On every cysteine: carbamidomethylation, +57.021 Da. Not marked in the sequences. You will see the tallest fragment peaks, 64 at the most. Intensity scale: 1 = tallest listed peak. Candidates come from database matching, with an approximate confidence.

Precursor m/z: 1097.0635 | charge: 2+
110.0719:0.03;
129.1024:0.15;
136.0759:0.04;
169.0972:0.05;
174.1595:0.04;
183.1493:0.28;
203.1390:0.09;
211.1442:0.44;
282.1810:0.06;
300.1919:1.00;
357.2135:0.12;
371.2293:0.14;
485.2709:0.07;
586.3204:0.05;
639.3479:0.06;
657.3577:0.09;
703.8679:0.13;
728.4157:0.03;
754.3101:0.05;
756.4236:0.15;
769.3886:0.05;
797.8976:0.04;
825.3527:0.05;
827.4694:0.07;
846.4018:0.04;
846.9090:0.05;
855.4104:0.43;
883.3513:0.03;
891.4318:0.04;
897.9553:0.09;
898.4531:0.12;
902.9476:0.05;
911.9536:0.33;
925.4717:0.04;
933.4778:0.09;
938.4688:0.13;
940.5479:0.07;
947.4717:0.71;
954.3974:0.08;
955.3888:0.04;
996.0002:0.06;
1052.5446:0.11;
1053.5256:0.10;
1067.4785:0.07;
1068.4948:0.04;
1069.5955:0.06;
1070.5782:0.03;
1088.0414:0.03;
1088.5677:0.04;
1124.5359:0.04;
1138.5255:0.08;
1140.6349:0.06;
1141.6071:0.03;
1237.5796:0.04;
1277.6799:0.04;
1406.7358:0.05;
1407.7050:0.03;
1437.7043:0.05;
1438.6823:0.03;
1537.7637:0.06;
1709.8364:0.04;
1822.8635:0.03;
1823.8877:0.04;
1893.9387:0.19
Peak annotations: 203.14 = y2 +LA | 300.19 = y3 +P | 371.23 = y4 +A | 1124.54 = y11 | 1437.70 = y14 +ALE | 357.21 = b3 +KLD | 485.27 = b5 +GA | 586.32 = b6 +T | 657.36 = b7 +A | 756.42 = b8 +V | 827.47 = b9 +A | 940.55 = b10 +L | 1069.60 = b11 +E | 1140.63 = b12 +A | 1277.68 = b13 +H | 639.35 = b13++ | 1406.74 = b14 +E | 703.87 = b14++ | 1537.76 = b15 +M | 769.39 = b15++ | 797.90 = b16++ +G | 855.41 = b17++ +D | 911.95 = b18++ +L | 1893.94 = b19 +A | 947.47 = b19++ | 996.00 = b20++ +P | 1052.54 = b21++ +L | 282.18 = y3-H2O | 846.40 = b17-H2O++ | 902.95 = b18-H2O++ | 938.47 = b19-H2O++ | 169.10 = int. AP | 183.15 = int. PL-CO | 211.14 = int. PL | 110.07 = imm H | 846.91 = b17-H2O++ M+1
Proposed sequence: KLDGATAVALEAHEMGDLAPLA
Assignment confidence: very high
Molecular formula: C95H157N25O32S
Error: -1.0 ppm
Explained intensity: 78%
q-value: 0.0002
Protein: Actin depolymerizing factor ADF (ADF, O15902)
Position in protein: 97-118
Protein's organism: Toxoplasma gondii
Measured neutral mass: 2192.112 Da

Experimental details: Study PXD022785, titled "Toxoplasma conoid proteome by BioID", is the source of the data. The biological source of the sample is Toxoplasma gondii RH. Sample details: strain: RH Δku80 TATi; material: tachyzoites; treatment: biotin; dose: 150 µM; time: 24 h; medium: ED1 medium in human foreskin fibroblasts; extract: streptavidin pulldown. Enzyme used for proteolysis: trypsin. Instrument used: Q Exactive.